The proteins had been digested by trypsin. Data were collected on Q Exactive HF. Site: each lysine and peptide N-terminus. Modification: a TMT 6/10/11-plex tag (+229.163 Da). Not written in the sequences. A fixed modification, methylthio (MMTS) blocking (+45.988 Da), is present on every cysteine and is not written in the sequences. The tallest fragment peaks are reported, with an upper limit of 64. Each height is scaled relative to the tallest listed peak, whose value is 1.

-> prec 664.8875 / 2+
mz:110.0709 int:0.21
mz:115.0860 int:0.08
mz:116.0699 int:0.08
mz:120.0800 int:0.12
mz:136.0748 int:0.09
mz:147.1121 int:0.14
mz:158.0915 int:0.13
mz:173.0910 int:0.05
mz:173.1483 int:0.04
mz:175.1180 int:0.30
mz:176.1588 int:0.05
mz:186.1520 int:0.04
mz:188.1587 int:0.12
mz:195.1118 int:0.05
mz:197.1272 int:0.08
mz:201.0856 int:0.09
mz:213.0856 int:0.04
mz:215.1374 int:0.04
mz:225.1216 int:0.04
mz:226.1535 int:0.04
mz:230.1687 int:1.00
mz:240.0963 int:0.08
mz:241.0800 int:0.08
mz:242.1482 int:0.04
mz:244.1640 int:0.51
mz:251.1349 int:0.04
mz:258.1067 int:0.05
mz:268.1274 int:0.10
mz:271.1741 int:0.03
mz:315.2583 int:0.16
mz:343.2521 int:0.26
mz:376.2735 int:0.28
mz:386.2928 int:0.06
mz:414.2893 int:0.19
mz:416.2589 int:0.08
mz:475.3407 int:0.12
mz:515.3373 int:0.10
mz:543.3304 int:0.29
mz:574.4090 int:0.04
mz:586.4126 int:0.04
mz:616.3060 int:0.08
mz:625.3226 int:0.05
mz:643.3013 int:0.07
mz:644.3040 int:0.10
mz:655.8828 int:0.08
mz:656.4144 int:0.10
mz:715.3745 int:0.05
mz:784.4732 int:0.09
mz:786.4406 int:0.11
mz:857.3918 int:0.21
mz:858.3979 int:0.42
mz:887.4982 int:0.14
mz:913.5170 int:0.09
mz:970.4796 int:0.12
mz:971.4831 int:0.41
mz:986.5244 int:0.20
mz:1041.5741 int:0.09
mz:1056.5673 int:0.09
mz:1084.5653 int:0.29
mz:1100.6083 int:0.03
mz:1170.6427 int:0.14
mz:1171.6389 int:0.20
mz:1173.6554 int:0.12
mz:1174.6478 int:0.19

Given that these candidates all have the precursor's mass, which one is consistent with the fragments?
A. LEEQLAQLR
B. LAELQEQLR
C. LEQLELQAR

LAELQEQLR, option B. Compare the matched b and y ions: 6 for A, 11 for B and 3 for C.

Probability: 0.99
Assignments: intact tag at 230.1687, y(1)+ at 175.1180, b(3)+ at 543.3304, b(1)+ at 343.2521, y(8)+ at 986.5244, b(2)+ at 414.2893, a(1)+ at 315.2583, y(1)-NH3+ at 158.0915, y(6)+ at 786.4406, b(4)+ at 656.4144, a(3)+ at 515.3373, b(6)+ at 913.5170, b(7)+ at 1041.5741, b(5)+ at 784.4732, prec-H2O++ at 655.8828, y(3)+ at 416.2589, a(2)+ at 386.2928, y(2)-NH3+ at 271.1741